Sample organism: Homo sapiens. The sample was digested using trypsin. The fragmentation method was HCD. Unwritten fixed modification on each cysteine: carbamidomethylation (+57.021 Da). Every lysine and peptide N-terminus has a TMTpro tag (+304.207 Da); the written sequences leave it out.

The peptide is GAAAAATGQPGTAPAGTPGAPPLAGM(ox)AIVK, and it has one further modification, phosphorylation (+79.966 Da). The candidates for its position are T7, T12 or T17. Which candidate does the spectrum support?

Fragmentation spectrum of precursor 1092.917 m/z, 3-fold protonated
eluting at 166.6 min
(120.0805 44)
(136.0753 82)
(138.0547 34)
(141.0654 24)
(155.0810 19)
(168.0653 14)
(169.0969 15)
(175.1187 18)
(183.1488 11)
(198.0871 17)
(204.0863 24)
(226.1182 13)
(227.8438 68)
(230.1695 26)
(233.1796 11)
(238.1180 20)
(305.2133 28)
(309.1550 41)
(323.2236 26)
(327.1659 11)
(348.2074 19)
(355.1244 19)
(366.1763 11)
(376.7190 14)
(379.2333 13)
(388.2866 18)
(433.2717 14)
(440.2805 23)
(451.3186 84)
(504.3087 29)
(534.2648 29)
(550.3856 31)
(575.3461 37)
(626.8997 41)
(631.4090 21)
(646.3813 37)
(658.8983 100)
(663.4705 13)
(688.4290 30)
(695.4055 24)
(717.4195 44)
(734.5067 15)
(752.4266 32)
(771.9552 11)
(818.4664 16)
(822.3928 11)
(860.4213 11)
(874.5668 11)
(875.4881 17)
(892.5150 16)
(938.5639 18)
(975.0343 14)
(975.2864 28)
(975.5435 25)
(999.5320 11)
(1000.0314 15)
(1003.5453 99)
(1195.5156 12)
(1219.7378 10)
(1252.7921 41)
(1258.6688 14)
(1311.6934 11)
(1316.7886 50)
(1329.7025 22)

Site assignment: T17 (GAAAAATGQPGTAPAGT(ph)PGAPPLAGM(ox)AIVK). Ion evidence (b12 at 1258.6688 and b13 at 1329.7025) fits T17, not T12. Judged by b8 at 875.4881, b9 at 1003.5453 and b13 at 1329.7025, the fit is to T17 and not to T7.

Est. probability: 0.99
Annotated peaks:
226.1182,internal-PAG
305.2133,tag ion
327.1659,internal-PGTA
379.2333,internal-APPL
433.2717,b2
451.3186,y1
504.3087,b3
550.3856,y2
575.3461,b4
626.8997,y10-CH4SO 2+
646.3813,b5
658.8983,y10 2+
663.4705,y3
717.4195,b6
734.5067,y4
818.4664,b7
874.5668,y6-CH4SO
875.4881,b8
938.5639,y6
1003.5453,b9
1219.7378,y9
1252.7921,y10-CH4SO
1258.6688,b12
1311.6934,b13-H2O
1316.7886,y10
1329.7025,b13